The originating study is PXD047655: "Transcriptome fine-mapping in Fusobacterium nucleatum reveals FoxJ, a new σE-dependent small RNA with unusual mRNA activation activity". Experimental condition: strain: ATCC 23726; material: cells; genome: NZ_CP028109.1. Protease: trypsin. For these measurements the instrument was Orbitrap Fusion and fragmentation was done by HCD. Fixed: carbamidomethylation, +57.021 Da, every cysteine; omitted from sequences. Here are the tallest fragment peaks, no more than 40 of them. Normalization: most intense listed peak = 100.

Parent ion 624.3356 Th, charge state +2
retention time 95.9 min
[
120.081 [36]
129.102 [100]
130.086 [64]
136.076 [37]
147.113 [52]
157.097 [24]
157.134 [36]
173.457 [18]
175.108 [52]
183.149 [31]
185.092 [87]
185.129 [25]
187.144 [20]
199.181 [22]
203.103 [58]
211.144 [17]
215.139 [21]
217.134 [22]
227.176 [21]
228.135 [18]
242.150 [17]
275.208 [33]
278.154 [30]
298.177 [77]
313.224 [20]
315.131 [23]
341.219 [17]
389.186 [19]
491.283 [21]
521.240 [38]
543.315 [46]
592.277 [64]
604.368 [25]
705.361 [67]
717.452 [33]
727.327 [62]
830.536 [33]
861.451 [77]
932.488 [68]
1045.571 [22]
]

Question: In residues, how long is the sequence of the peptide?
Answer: A total of 12 residues.

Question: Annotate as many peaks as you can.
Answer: [(129.102, "y1-18"), (185.092, "b2-18"), (298.177, "b3-18"), (861.451, "y8"), (932.488, "y9"), (705.361, "y6"), (130.086, "y1-17"), (592.277, "y5"), (203.103, "b2"), (147.113, "y1"), (175.108, "a2"), (543.315, "b6"), (521.240, "y4"), (157.134, "int LA-28"), (278.154, "y2"), (185.129, "int LA"), (157.097, "int GV"), (315.131, "int ANE"), (1045.571, "y10"), (215.139, "int TL"), (187.144, "int TL-28"), (389.186, "y3-18"), (228.135, "int AGV"), (242.150, "int LAG"), (341.219, "int LAGV")]

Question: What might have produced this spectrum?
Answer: TTLAGVIANEMK (prob. 99%)

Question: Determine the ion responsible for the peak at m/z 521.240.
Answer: At m/z 521.240 the ion is y4, which denotes the last 4 residues (NEMK), charge 1+.

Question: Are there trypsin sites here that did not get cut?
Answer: No missed sites.

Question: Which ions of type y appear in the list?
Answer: y1, y2, y4, y5, y6, y8, y9 and y10.